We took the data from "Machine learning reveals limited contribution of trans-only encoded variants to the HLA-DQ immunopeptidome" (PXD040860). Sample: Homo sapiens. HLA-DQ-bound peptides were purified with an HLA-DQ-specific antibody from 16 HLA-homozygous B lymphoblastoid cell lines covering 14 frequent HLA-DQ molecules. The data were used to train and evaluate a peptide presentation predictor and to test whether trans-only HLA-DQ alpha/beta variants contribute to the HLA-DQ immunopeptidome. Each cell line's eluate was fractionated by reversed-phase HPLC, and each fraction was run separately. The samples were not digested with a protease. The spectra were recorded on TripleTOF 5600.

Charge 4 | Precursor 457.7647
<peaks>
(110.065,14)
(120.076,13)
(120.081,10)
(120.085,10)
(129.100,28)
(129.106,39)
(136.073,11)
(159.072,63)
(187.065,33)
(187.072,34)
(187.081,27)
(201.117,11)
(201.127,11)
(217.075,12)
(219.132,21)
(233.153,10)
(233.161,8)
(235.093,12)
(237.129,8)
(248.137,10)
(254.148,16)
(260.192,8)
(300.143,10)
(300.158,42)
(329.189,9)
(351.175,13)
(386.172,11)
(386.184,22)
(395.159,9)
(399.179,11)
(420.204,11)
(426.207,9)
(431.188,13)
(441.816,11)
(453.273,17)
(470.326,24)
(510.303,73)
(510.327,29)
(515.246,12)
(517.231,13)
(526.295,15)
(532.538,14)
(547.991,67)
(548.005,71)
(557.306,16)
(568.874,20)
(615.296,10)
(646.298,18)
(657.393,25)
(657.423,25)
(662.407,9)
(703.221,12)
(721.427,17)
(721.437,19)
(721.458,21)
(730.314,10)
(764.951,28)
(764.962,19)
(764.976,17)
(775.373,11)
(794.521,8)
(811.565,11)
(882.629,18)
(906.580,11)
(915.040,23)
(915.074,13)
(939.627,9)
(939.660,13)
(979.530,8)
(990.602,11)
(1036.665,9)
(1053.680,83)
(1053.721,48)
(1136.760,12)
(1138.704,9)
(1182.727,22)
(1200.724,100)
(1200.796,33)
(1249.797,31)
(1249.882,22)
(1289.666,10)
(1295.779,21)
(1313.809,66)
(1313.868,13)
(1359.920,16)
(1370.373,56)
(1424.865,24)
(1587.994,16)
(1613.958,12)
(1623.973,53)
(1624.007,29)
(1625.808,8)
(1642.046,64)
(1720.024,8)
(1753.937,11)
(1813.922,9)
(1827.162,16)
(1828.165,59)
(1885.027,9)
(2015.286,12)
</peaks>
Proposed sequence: DALSQLM[Oxidation]NGPIRKKLK
Certainty: near certain
Modifications: oxidation on M7 | Formula: C79H142N24O23S | Calculated mass: 1827.0400 Da | Error: -5.6 ppm | Matched intensity: 39% | Source protein: Retinoid-inducible serine carboxypeptidase (SCPEP1, Q9HB40) | Protein positions: 307-322 | Protein's organism: Homo sapiens
Peak annotations:
- y10, 1200.724
- y9, 1053.680
- y13+++, 510.303
- y14+++, 548.005
- y11, 1313.809
- a2, 159.072
- y14-H2O, 1623.973
- b3, 300.158
- b2, 187.072
- y11-CH4SO, 1249.797
- y1-H2O, 129.100
- y13++, 764.951
- y11++, 657.393
- y8++, 470.326
- y12-NH3, 1424.865
- y12++, 721.437
- y7, 882.629
- precursor-H2O++++, 453.273
- y8, 939.660
- b5, 515.246
- y7++, 441.816
- b7, 775.373
- y9-NH3, 1036.665
- y2, 260.192